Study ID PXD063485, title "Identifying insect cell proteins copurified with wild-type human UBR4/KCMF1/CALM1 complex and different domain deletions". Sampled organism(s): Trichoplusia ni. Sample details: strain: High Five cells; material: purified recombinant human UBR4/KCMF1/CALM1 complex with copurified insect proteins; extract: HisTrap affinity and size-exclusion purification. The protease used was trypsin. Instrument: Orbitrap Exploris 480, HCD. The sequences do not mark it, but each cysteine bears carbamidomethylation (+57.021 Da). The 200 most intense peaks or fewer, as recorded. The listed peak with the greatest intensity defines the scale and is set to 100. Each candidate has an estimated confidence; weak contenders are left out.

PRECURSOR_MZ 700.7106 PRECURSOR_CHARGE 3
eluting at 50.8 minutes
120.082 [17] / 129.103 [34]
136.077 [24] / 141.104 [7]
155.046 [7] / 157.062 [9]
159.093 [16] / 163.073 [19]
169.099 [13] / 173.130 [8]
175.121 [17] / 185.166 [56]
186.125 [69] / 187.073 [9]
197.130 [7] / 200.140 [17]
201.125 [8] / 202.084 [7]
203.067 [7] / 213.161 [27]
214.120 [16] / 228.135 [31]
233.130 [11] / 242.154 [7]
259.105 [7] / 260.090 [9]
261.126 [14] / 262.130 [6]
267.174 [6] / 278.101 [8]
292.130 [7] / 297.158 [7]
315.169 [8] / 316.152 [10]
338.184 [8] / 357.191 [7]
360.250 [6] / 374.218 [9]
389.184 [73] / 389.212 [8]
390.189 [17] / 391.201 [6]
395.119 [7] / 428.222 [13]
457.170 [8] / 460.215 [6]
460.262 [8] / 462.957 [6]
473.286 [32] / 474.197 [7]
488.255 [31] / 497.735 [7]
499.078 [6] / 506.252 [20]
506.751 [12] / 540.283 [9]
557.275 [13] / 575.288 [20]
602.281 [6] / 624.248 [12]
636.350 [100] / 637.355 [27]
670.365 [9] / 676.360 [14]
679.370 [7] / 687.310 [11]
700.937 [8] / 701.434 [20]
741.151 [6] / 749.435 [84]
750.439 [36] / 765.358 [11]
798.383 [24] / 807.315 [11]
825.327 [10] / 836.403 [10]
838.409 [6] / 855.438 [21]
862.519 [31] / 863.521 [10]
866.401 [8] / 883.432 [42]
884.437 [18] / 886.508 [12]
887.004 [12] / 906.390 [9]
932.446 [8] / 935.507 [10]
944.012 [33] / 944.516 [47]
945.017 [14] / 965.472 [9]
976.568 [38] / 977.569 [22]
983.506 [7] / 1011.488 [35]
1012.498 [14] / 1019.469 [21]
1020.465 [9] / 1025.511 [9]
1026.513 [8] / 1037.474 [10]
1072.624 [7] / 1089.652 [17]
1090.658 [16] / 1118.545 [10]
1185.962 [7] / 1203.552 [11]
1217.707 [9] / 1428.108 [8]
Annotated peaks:
| m/z | ion |
|---|---|
| 136.077 | Y immonium |
| 175.121 | y1 |
| 186.125 | a2 |
| 197.130 | int(PV) |
| 200.140 | int(VQ-CO) |
| 203.067 | int(DS) |
| 214.120 | b2 |
| 228.135 | int(VQ) |
| 242.154 | int(QL) |
| 357.191 | y3-NH3 |
| 374.218 | y3 |
| 391.201 | int(YVQ) |
| 473.286 | y4 |
| 474.197 | int(DSRD) |
| 497.735 | b9-NH3²⁺ |
| 506.252 | b9²⁺ |
| 506.751 | b9²⁺ 13C |
| 636.350 | y5 |
| 637.355 | y5 13C |
| 676.360 | b12²⁺ |
| 687.310 | b6 |
| 749.435 | y6 |
| 750.439 | y6 13C |
| 855.438 | a8 |
| 862.519 | y7 |
| 863.521 | y7 13C |
| 866.401 | b8-NH3 |
| 883.432 | b8 |
| 884.437 | b8 13C |
| 886.508 | y15²⁺ |
| 887.004 | y15²⁺ 13C |
| 935.507 | y16-NH3²⁺ |
| 944.012 | y16²⁺ |
| 944.516 | y16²⁺ 13C |
| 945.017 | y16²⁺ 13C2 |
| 976.568 | y8 |
| 977.569 | y8 13C |
| 1011.488 | b9 |
| 1012.498 | b9 13C |
| 1072.624 | y9-NH3 |
| 1089.652 | y9 |
| 1090.658 | y9 13C |
| 1217.707 | y10 |
Shortlist: {"NVDSRDPVQLNLLYVQAR": "very strong"}
PTMs: none
Calculated monoisotopic mass: 2099.1124 Da
Share of listed intensity explained: 54%
From protein: Talin-1 isoform X1 (LOC113499982, A0A7E5W6Y1)